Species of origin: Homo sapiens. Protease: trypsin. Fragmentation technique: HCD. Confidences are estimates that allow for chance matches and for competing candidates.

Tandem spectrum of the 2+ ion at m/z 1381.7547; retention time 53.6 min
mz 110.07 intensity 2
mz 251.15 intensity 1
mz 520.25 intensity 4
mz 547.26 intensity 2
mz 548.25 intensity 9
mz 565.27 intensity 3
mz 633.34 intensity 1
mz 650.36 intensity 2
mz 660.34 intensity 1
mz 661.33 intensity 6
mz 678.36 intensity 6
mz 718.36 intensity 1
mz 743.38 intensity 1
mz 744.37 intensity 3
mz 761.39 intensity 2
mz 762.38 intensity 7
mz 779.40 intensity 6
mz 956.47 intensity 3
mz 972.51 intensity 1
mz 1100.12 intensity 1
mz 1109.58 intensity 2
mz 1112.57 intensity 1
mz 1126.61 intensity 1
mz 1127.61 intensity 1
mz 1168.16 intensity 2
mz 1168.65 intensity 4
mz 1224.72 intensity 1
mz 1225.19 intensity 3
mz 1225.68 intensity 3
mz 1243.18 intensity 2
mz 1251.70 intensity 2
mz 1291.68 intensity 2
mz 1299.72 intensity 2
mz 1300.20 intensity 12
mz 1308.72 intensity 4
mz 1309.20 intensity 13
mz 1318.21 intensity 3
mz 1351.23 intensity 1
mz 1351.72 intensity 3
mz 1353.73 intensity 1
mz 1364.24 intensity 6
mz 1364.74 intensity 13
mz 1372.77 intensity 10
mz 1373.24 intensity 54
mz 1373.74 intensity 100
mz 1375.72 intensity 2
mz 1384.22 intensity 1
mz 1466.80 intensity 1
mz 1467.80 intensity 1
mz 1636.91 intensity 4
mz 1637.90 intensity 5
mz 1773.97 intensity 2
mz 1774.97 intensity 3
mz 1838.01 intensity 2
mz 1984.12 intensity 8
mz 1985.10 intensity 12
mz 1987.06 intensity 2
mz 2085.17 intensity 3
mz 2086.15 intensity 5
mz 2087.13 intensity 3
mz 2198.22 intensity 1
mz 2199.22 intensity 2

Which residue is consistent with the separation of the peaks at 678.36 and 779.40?
Taking the difference yields 101.04, in agreement with threonine (T), residue mass 101.05.

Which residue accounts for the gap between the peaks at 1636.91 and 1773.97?
Subtraction gives 137.06, which matches the residue mass of histidine (H) (137.06).

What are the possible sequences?
QGELHLTPLHGILQLRPSFSYLDK - 99%

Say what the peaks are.
H immonium: 110.07
internal LH: 251.15
b5-18: 547.26
b5-17: 548.25
b5: 565.27
a6: 650.36
b6-18: 660.34
b6-17: 661.33
b6: 678.36
b7-18: 761.39
b7-17: 762.38
b7: 779.40
y8: 956.47
b9-17: 972.51
b10-17: 1109.58
y9: 1112.57
b10: 1126.61
b10 M+1: 1127.61
y20^2: 1168.16
y20^2 M+1: 1168.65
y21^2: 1224.72
y10: 1225.68
b23-18^2: 1299.72
b23-17^2: 1300.20
b23^2: 1308.72
y23-17^2: 1309.20
y11: 1353.73
precursor-18^2: 1372.77
precursor-17^2: 1373.24
precursor-17^2 M+1: 1373.74
y12: 1466.80
y12 M+1: 1467.80
y14: 1636.91
y14 M+1: 1637.90
y15: 1773.97
y15 M+1: 1774.97
y17: 1984.12
y18: 2085.17
y19: 2198.22
y19 M+1: 2199.22